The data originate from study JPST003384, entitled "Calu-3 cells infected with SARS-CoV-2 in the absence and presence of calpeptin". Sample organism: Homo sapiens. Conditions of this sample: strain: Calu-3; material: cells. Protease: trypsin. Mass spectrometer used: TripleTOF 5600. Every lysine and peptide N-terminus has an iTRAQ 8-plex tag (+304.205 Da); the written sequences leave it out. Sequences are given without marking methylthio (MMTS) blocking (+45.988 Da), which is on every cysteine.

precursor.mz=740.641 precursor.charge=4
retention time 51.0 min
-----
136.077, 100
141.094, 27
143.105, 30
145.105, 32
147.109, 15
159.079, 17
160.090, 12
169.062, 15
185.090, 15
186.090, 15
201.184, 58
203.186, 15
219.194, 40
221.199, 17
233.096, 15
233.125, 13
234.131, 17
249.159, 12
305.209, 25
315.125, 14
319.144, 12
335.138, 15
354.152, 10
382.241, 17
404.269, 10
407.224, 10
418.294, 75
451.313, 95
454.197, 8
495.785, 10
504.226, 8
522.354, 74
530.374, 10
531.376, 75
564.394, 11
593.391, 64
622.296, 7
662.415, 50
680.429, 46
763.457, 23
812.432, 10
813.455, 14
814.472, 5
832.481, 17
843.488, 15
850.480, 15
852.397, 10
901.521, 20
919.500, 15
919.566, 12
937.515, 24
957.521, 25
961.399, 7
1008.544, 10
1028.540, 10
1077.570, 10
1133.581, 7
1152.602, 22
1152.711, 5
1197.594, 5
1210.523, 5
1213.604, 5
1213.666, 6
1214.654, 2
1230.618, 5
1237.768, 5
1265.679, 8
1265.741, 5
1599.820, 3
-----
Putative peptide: IIMTSSASGIYGNFGQANYSAAK 99%
Modified residues: only the fixed ones
Molecular formula: C117[13C]14H207N33[15N]2O40S
Matched intensity: 56%
Cleavages seen: 18 of 22
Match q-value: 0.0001
Source protein: Peroxisomal multifunctional enzyme type 2 (HSD17B4, P51659)
Residues: 146-168
Assigned peaks: 136.077: immonium Y, 305.209: cleaved tag, 418.294: b1, 451.313: y1, 522.354: y2, 531.376: b2, 593.391: y3, 662.415: b3, 680.429: y4, 763.457: b4, 832.481: b5-H2O, 843.488: y5, 850.480: b5, 919.500: b6-H2O, 937.515: b6, 957.521: y6, 1008.544: b7, 1028.540: y7, 1077.570: b8-H2O, 1152.602: b9, 1213.666: y9, 1265.679: b10, 1599.820: b13